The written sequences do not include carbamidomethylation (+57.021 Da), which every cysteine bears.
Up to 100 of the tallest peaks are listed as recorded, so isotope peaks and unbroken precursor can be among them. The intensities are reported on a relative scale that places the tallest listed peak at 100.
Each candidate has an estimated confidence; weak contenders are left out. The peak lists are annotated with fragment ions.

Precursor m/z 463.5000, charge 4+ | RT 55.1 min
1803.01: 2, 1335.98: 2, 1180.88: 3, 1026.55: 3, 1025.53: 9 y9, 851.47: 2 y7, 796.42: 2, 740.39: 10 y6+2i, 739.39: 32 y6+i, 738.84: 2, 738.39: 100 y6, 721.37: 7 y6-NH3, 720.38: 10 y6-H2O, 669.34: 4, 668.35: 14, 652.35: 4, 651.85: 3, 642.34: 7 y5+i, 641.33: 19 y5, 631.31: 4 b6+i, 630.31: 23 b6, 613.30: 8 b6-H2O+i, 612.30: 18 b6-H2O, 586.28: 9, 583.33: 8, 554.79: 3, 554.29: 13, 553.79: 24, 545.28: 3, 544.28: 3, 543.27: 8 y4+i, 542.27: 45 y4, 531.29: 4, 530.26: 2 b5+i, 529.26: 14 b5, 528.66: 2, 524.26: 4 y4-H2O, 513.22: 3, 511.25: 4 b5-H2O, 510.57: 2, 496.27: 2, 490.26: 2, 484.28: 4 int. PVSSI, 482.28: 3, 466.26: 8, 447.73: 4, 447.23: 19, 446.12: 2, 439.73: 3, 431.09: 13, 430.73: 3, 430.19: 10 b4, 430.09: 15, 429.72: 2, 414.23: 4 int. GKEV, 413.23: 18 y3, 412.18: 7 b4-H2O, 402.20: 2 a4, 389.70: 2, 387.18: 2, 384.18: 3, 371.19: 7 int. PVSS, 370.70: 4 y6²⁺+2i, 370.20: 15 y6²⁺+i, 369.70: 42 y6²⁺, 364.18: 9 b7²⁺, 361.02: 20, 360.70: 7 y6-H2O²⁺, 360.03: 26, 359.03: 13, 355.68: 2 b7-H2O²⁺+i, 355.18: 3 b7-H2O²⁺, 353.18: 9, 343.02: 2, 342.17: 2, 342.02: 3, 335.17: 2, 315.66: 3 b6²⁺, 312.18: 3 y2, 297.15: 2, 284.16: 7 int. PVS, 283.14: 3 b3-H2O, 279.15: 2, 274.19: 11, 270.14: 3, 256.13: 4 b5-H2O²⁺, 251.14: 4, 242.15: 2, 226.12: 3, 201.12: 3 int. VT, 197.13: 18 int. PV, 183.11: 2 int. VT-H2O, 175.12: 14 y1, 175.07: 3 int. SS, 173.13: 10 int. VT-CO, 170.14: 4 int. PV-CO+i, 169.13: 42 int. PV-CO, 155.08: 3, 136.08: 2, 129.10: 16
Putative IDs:
* DGKEVTPVSSIPVETHR	highly likely
Modifications: none
Source protein: Endoplasmic reticulum transmembrane helix translocase (ATP13A1, Q9HD20)
Species: Homo sapiens
Observed mass: 1849.971 Da
Order not fixed by the main ion series: D1-E4

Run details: Sample species: Homo sapiens. Conditions of this sample: material: cultured cells; fraction: HILIC fraction 13. The proteins underwent trypsin digestion. Fragment ions were generated by HCD.